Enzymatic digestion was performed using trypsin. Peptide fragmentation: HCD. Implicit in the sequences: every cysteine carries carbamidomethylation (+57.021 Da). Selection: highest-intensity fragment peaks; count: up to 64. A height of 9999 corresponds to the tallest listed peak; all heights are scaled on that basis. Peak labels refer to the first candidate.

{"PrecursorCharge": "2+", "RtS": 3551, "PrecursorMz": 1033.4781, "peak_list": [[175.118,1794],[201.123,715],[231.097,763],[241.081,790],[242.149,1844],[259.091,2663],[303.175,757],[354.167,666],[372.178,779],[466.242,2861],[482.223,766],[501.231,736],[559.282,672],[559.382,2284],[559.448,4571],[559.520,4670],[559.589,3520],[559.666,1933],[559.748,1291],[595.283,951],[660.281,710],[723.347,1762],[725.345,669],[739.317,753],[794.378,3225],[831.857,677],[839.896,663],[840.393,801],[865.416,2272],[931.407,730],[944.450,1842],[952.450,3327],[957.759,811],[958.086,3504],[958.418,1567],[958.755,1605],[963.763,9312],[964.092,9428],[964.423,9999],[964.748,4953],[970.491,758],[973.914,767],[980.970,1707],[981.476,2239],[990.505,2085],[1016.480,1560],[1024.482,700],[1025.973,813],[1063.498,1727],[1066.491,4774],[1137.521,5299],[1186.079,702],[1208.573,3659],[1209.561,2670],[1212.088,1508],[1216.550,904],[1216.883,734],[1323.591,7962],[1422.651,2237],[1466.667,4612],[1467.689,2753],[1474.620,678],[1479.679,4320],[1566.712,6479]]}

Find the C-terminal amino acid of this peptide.
The residue is arginine (R).

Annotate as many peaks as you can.
mz,ion
175.12,y1
303.18,y2
466.24,y3
595.28,y4
723.35,y5
794.38,y6
865.42,y7
952.45,y8
1066.49,y9
1137.52,y10
1208.57,y11
1323.59,y12
1422.65,y13
1479.68,y14
1566.71,y15
259.09,b2
372.18,b3
241.08,b2-H2O
354.17,b3-H2O
482.22,b4-H2O
725.35,b7-H2O
231.10,a2
1024.48,prec-H2O++

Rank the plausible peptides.
1. EELQSGVDAANSAAQQ[+0.9840]YQR [fairly confident, 90%]
2. EELQSGVDAANSAAQ[+0.9840]QYQR [doubtful, 10%]
The peaks do not settle the modification site.

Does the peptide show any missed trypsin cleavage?
No.

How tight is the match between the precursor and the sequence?
The calculated m/z equals 1033.4747; accordingly, the error equals +3.3 ppm.

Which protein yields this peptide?
Ras GTPase-activating-like protein IQGAP1 (IQGAP1, P46940), residues 369 to 387.